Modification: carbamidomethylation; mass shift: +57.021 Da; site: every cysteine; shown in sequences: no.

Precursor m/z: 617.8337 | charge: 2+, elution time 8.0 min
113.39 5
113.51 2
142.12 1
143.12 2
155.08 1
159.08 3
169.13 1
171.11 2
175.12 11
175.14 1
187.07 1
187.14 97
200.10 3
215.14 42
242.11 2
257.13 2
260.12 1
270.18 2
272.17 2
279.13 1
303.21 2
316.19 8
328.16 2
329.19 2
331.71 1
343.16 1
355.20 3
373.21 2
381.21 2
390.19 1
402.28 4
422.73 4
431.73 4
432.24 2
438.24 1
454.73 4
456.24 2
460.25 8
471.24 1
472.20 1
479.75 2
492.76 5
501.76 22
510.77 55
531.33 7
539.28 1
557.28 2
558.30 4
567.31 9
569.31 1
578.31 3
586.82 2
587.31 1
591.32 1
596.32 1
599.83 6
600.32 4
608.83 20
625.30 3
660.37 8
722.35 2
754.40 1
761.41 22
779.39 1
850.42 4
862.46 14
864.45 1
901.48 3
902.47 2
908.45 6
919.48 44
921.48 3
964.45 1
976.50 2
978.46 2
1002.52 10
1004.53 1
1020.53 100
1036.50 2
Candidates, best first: {"TLTGTTEEVKR": 0.99}
Formula: C51H91N15O20 | Backbone bonds with an ion: 10 of 10 | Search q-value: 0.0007 | Protein: Collagen type VI alpha 3 chain (Col6a3, A0ABK0LI99) | Residues: 626-636 | Organism: Rattus norvegicus | Measured neutral mass: 1233.653 Da
Assigned peaks: 1020.53 y9; 187.14 a2; 510.77 y9^2; 919.48 y8; 215.14 b2; 761.41 y6; 501.76 y9-H2O^2; 608.83 precursor-H2O^2; 862.46 y7; 175.12 y1; 1002.52 y9-H2O; 567.31 y10^2; 660.37 y5; 316.19 b3; 460.25 y8^2; 531.33 y4; 558.30 y10-H2O^2; 422.73 y7-H2O^2; 402.28 y3; 431.73 y7^2; 159.08 internal TG; 355.20 b4-H2O; 901.48 y8-H2O; 303.21 y2; 242.11 internal TGT-H2O; 381.21 y6^2; 456.24 b5-H2O; 373.21 b4; 260.12 internal TGT

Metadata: Species of origin: Rattus norvegicus. Sample conditions: material: decellularized polycaprolactone fiber reinforced biotube. The protein sample was treated with trypsin for digestion. The instrument was Orbitrap Fusion, and the fragmentation method was HCD.